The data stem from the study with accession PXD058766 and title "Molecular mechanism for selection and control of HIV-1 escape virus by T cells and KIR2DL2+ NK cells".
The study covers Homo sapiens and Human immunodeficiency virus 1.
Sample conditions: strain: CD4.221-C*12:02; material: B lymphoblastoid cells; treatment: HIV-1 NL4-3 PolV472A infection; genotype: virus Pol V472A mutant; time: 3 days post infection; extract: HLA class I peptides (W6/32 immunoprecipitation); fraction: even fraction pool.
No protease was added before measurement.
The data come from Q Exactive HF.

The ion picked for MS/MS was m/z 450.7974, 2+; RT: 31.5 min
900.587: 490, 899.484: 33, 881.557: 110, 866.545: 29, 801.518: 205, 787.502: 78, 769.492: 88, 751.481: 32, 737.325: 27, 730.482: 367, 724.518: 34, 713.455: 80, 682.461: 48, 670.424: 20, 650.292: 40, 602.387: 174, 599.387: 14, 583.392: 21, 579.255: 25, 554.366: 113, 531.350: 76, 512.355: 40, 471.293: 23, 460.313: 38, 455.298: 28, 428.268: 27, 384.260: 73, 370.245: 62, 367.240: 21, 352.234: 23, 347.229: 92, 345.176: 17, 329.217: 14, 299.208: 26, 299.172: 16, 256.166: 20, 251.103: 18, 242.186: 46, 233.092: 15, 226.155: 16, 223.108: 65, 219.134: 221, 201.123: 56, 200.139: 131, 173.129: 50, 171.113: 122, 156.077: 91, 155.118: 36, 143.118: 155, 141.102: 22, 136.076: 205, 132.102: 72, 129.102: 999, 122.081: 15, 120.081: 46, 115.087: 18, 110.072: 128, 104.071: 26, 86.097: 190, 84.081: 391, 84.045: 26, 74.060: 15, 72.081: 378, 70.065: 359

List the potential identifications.
VAKAAIKSL, 99%

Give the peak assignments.
- imm V, 72.081
- imm K-NH3, 84.081
- imm L/I, 86.097
- y1+, 132.102
- a2+, 143.118
- b2+, 171.113
- int AK, 200.139
- y2-H2O+, 201.123
- y2+, 219.134
- int IK, 242.186
- int AAI, 256.166
- b3+, 299.208
- y3-H2O+, 329.217
- y3+, 347.229
- b4-H2O+, 352.234
- b4+, 370.245
- int KAAI, 384.260
- y4+, 460.313
- y5+, 531.350
- b6+, 554.366
- y6+, 602.387
- b7+, 682.461
- y7-NH3+, 713.455
- y7+, 730.482
- b8-H2O+, 751.481
- b8+, 769.492
- y8+, 801.518
- parent+, 900.587

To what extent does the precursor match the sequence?
Theoretical m/z 450.7975; mass error -0.2 ppm.

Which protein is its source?
26S proteasome non-ATPase regulatory subunit 5 (PSMD5, Q16401, Homo sapiens), residues 141 to 149.